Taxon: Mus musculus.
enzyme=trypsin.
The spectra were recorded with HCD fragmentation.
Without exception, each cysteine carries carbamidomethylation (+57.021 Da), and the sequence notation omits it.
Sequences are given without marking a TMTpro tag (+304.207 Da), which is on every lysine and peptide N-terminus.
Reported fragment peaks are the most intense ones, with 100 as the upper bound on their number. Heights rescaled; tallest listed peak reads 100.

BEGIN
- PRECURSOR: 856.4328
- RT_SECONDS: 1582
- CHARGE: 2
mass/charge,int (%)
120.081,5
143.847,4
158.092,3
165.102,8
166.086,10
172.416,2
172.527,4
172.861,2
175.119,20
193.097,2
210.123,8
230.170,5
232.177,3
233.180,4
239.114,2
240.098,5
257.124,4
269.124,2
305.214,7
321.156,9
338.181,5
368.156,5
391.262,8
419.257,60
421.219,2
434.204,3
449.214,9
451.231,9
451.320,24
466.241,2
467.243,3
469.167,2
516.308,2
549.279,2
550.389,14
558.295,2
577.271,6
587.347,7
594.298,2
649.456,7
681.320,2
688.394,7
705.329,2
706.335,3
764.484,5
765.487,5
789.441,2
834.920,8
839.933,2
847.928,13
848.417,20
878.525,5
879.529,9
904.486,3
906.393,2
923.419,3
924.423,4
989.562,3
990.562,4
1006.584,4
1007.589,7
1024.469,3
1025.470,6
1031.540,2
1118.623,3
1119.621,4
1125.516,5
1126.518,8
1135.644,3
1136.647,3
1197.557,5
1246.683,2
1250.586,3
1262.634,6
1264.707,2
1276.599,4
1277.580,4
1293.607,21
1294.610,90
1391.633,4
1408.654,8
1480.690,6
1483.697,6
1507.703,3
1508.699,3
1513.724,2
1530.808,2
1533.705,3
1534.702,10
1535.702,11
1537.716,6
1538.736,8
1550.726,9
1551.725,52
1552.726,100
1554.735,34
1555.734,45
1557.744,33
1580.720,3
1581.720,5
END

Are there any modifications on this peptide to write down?
No, there is none to report.

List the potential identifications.
NPATTNQTEFER
Posterior probability: 0.99

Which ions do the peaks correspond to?
419.26 [b1], 1293.61 [y11], 175.12 [y1], 451.23 [y3], 391.26 [a1], 587.35 [b3], 305.21 [whole tag], 688.39 [b4], 120.08 [imm F], 1125.52 [y9], 923.42 [y7], 1024.47 [y8], 434.20 [y3-NH3], 158.09 [y1-NH3], 681.32 [y5], 789.44 [b5], 906.39 [y7-NH3], 1031.54 [b7], 516.31 [b2]

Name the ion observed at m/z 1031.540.
The peak at m/z 1031.540 is the ion b7, which here means the first 7 residues (NPATTNQ), charge 1+.

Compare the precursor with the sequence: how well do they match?
By calculation the m/z is 856.4322, which means an error of +0.7 ppm.

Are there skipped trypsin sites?
There are none.

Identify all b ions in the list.
b1, b2, b3, b4, b5 and b7.